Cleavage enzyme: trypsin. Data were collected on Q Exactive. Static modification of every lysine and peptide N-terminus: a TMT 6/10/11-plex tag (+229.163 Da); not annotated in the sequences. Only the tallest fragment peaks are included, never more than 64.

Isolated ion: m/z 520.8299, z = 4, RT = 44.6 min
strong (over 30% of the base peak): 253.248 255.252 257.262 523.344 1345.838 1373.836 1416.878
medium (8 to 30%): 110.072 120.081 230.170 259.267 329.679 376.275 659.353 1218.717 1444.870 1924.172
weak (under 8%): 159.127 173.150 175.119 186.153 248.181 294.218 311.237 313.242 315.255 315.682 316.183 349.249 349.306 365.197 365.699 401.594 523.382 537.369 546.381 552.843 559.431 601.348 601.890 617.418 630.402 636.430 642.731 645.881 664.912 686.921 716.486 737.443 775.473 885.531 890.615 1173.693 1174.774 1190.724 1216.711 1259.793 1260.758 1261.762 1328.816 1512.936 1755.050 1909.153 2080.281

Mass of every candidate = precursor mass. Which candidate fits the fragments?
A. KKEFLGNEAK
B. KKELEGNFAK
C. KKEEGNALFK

C fits best.

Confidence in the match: secure
Ion assignments: imm. F = 120.081; cleaved tag = 230.170; b1 2+ = 294.218; y1 = 376.275; b4 3+ = 401.594; y2 = 523.344; b3 2+ = 537.369; a1 = 559.431; b4 2+ = 601.890; b5 2+ = 630.402; y3 = 636.430; b5 = 1259.793; a6 = 1345.838; b6 = 1373.836; a7 = 1416.878; b7 = 1444.870; precursor = 2080.281